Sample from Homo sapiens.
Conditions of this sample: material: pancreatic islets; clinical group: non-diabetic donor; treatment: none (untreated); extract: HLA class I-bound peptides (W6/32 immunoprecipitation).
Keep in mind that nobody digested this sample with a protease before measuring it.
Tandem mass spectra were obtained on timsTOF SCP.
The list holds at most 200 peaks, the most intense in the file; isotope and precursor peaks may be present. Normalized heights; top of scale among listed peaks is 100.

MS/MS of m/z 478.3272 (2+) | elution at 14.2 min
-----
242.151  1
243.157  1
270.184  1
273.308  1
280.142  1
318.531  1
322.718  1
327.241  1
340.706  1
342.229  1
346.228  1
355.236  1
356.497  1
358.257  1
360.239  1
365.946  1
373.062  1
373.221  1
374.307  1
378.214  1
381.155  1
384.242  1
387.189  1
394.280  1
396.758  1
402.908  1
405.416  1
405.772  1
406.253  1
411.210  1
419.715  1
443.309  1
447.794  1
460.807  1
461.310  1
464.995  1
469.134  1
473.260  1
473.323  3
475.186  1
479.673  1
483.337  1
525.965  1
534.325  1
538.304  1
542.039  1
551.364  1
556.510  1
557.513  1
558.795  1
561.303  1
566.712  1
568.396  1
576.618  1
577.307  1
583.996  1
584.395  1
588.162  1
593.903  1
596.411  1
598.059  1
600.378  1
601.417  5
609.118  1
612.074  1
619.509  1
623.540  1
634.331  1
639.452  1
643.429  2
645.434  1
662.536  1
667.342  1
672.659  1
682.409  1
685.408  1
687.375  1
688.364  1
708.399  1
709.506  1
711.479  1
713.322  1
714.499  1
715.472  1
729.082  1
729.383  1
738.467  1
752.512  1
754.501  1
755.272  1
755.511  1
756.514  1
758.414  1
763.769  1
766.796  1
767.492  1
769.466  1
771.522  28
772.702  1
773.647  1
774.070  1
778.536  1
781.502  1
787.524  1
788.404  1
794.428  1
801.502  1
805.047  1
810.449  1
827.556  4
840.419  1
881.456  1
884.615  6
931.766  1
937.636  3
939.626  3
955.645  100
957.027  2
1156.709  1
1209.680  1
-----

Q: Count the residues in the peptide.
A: Peptide length = 9 residues.

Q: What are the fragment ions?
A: 955.645: p; 771.522: y7; 884.615: y8; 601.417: y5; 473.323: y4; 714.499: y6; 752.512: b7; 483.337: b5; 596.411: b6; 754.501: y7-NH3; 242.151: b3; 584.395: y5-NH3; 327.241: a4; 396.758: b8-NH3^2+; 360.239: y3; 355.236: b4; 243.157: b3 isotope; 342.229: y3-H2O; 755.511: y7-NH3 isotope; 756.514: y7-NH3 2nd isotope

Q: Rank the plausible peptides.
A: AIGLKLRGK
Probability correct: 98%
Other contenders: none close